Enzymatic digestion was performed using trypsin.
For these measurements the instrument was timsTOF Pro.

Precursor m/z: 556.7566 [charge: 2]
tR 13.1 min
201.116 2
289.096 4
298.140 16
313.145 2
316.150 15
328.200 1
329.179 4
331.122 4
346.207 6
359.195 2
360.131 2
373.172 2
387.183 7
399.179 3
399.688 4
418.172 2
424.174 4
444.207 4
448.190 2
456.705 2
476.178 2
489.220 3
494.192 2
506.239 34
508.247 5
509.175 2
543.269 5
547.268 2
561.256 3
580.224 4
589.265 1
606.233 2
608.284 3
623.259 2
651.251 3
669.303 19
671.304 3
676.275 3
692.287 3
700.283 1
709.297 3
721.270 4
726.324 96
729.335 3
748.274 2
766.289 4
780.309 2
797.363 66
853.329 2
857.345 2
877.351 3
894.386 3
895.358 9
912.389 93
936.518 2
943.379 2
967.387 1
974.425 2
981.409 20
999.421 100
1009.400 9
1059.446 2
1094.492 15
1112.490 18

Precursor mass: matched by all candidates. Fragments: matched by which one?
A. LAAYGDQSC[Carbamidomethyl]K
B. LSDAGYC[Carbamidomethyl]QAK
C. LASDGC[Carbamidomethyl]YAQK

Chosen: B (LSDAGYC[Carbamidomethyl]QAK). b and y ions with a match: 2 for A, 13 for B and 6 for C.

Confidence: 99%
Identified fragments: 999.42 -> y9, 726.32 -> y6, 912.39 -> y8, 797.36 -> y7, 506.24 -> y4, 981.41 -> y9-18, 669.30 -> y5, 298.14 -> b3-18, 316.15 -> b3, 895.36 -> b8, 387.18 -> b4, 346.21 -> y3, 444.21 -> b5, 329.18 -> y3-17, 331.12 -> internal-SDAG, 289.10 -> internal-C[Carbamidomethyl]Q, 489.22 -> y4-17, 709.30 -> y6-17, 894.39 -> y8-18, 877.35 -> b8-18, 399.18 -> y7(2+), 360.13 -> internal-C[Carbamidomethyl]QA, 359.20 -> a4, 448.19 -> y8-17(2+), 456.71 -> y8(2+), 589.27 -> b6-18, 328.20 -> y3-18